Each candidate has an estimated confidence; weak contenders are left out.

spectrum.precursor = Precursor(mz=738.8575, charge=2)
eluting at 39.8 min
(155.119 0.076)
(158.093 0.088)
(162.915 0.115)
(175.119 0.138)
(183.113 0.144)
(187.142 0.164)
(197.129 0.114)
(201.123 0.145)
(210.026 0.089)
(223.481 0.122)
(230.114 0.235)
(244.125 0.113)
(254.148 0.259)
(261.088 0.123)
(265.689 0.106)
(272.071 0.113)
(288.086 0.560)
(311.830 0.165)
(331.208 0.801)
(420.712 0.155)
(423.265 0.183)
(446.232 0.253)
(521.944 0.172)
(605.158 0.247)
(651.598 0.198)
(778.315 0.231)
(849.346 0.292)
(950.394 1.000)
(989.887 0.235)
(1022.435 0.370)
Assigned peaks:
175.119: y1
331.208: y3
446.232: y4
778.315: y7
849.346: y8
950.394: y9
158.093: y1-17
197.129: b2-18
254.148: b3-18
187.142: a2
230.114: internal TGA
Suggested sequence: LTGALATAC(cam)GDDGVR
Estimated confidence: probable, 90%
Could also be: none found
Modifications: carbamidomethylation on C9
Chemical formula: C59H101N19O23S
Bond coverage: 6 of 14
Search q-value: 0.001
Measured neutral mass: 1475.700 Da
Residues whose order the peaks leave open: L1-A6, C9-D11, G13-V14

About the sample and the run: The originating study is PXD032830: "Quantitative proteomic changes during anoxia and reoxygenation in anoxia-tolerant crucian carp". The sample: organism: Carassius carassius. The peptides result from digestion with trypsin. Acquisition was done on Q Exactive.